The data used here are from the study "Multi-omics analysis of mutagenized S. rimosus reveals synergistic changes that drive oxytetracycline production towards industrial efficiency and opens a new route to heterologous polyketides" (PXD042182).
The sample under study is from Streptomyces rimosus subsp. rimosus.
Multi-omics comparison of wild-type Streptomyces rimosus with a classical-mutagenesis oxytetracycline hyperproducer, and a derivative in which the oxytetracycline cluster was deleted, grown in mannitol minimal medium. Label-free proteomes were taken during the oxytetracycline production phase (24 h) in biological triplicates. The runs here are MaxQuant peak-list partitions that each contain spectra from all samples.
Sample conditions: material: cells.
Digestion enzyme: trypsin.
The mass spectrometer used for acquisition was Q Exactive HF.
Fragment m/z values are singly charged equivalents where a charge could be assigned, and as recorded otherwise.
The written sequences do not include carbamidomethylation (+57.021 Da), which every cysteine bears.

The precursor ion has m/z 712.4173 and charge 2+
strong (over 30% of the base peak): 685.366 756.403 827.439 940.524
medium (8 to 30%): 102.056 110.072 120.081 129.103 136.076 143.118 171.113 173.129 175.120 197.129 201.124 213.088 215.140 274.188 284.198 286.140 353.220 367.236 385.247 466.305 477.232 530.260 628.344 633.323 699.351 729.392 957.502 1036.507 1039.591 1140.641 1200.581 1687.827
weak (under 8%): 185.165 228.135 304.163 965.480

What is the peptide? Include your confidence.
GLLTVLAAGPQEVR
Certainty: confident, 99%
Also possible: none found

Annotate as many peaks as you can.
102.06,immonium E
143.12,a2
171.11,b2
173.13,internal TV-CO
175.12,y1
197.13,internal LT-H2O
201.12,internal TV
215.14,internal LT
274.19,y2
284.20,b3
367.24,b4-H2O
385.25,b4
466.31,b5-H2O
628.34,y5
685.37,y6
756.40,y7
827.44,y8
940.52,y9
1039.59,y10
1140.64,y11